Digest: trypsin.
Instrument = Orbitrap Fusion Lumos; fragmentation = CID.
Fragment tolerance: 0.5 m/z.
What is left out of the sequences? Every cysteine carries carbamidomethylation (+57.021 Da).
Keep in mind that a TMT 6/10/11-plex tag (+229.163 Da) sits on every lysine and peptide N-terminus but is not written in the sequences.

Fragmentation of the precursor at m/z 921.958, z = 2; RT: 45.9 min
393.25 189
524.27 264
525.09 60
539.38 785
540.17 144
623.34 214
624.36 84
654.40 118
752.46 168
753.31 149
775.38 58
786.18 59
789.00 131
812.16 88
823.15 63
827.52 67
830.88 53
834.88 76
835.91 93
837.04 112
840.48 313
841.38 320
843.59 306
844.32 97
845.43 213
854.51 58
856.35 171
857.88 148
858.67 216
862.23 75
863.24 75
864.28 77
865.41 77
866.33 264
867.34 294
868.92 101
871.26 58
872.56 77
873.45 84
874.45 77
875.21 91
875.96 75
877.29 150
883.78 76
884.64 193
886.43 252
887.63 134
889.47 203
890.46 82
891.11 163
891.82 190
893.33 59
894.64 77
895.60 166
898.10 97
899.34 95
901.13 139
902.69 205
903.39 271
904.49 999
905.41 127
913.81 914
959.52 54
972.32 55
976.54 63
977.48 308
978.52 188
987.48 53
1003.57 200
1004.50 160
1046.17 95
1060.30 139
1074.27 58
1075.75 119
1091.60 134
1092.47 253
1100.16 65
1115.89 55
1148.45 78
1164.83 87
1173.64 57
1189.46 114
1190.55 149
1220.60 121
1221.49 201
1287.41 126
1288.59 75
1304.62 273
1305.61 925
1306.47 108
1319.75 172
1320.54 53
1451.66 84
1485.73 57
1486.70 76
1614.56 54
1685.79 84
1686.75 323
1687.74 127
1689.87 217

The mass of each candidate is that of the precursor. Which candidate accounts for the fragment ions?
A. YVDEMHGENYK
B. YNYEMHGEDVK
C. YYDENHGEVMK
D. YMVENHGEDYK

D = YMVENHGEDYK.

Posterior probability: 99%
Ions assigned: precursor-NH3++ 913.81, y2+ 539.38, y5+ 840.48, y6+ 977.48, b9+ 1304.62, b5+ 866.33, b2+ 524.27, b3+ 623.34, b6+ 1003.57, b1+ 393.25, y6+ isotope 978.52, y9+ 1319.75, b4+ 752.46, b6+ isotope 1004.50, y7+ 1091.60, y8+ 1220.60, y3+ 654.40, b8+ 1189.46, b3+ isotope 624.36, b2+ isotope 525.09, y6-H2O+ 959.52